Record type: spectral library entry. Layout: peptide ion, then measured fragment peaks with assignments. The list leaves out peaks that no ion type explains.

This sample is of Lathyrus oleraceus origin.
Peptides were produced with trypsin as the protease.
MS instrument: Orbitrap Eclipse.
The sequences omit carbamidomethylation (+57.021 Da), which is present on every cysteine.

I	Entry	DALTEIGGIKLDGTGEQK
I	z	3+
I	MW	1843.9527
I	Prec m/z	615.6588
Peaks
129.102:0.200 (y(1)-H2O)
130.086:0.047 (y(1)-NH3)
147.113:0.078 (y(1))
159.076:0.480 (a(2))
187.072:0.243 (b(2))
187.144:0.048 (internal LT-CO)
197.129:0.073 (internal LT-H2O)
203.103:0.085 (internal TE-CO)
215.139:0.102 (internal LT)
231.098:0.140 (internal TE)
257.161:0.063 (y(2)-H2O)
258.146:0.092 (y(2)-NH3)
275.172:0.089 (y(2))
300.156:0.098 (b(3))
326.172:0.070 (internal LTE-H2O)
344.182:0.045 (internal LTE)
383.194:0.057 (b(4)-H2O)
401.204:0.060 (b(4))
461.237:0.050 (y(4))
488.260:0.065 (y(9)++)
512.236:0.048 (b(5)-H2O)
573.314:0.046 (y(11)++)
601.823:0.300 (y(12)++)
609.989:0.045 (p-NH3+++)
619.306:0.181 (y(6))
658.366:0.325 (y(13)++)
658.867:0.339 (y(13)++ M+1)
713.883:0.089 (y(14)-H2O++)
714.384:0.112 (y(14)-H2O++ M+1)
722.888:0.284 (y(14)++)
723.388:0.322 (y(14)++ M+1)
734.333:0.152 (y(7))
764.403:0.045 (y(15)-H2O++)
764.904:0.083 (y(15)-NH3++)
773.410:0.658 (y(15)++)
773.912:1.000 (y(15)++ M+1)
820.947:0.052 (y(16)-H2O++)
821.446:0.065 (y(16)-NH3++)
829.410:0.037 (y(8)-H2O)
829.953:0.215 (y(16)++)
847.416:0.208 (y(8))
975.510:0.175 (y(9))
1145.614:0.049 (y(11))
1202.635:0.148 (y(12))
1315.716:0.046 (y(13))
//
Confidence: confident

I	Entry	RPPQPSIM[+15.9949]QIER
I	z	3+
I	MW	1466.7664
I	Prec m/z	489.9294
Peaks
157.097:0.077 (internal PS-CO)
167.082:0.098 (internal PS-H2O)
175.119:0.269 (y(1))
185.092:0.076 (internal PS)
226.119:0.092 (internal PQ)
254.161:0.427 (b(2))
304.162:0.183 (y(2))
323.176:0.111 (b(6)-H2O++)
332.182:0.085 (b(6)++)
351.214:0.063 (b(3))
417.246:0.210 (y(3))
451.278:0.292 (a(4))
462.243:0.063 (b(8)++)
468.597:0.079 (p-CH4SO+++)
479.273:1.000 (b(4))
495.258:0.140 (y(8)++)
527.296:0.095 (y(4)-H2O)
528.279:0.162 (y(4)-NH3)
545.305:0.490 (y(4))
628.342:0.595 (y(5)-CH4SO)
635.364:0.108 (a(6))
645.348:0.273 (b(6)-H2O)
646.335:0.101 (b(6)-NH3)
663.358:0.365 (b(6))
692.341:0.498 (y(5))
741.426:0.330 (y(6)-CH4SO)
748.448:0.165 (a(7))
776.443:0.209 (b(7))
805.423:0.210 (y(6))
828.457:0.165 (y(7)-CH4SO)
892.456:0.177 (y(7))
925.510:0.271 (y(8)-CH4SO)
989.508:0.222 (y(8))
//
Confidence: confident

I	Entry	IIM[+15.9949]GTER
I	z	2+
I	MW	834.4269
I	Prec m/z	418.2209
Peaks
74.060:0.033 (imm T)
84.044:0.021 (imm E-H2O)
86.096:1.000 (imm L/I)
158.092:0.021 (y(1)-NH3)
175.119:0.178 (y(1))
199.181:0.567 (a(2))
205.064:0.015 (internal M[+15.9949]G)
227.176:0.090 (b(2))
261.128:0.020 (internal IM[+15.9949])
273.138:0.088 (y(5)-CH4SO++)
287.136:0.030 (y(2)-NH3)
304.162:0.016 (y(2))
305.138:0.023 (y(5)++)
329.681:0.105 (y(6)-CH4SO++)
361.679:0.085 (y(6)++)
374.212:0.014 (b(3))
386.223:0.020 (p-CH4SO++)
387.196:0.013 (y(3)-H2O)
405.211:0.020 (y(3))
444.221:0.030 (y(4)-H2O)
445.203:0.023 (y(4)-NH3)
462.231:0.412 (y(4))
545.269:0.826 (y(5)-CH4SO)
591.260:0.024 (y(5)-H2O)
609.267:0.592 (y(5))
658.352:0.208 (y(6)-CH4SO)
722.351:0.114 (y(6))
//
Confidence: confident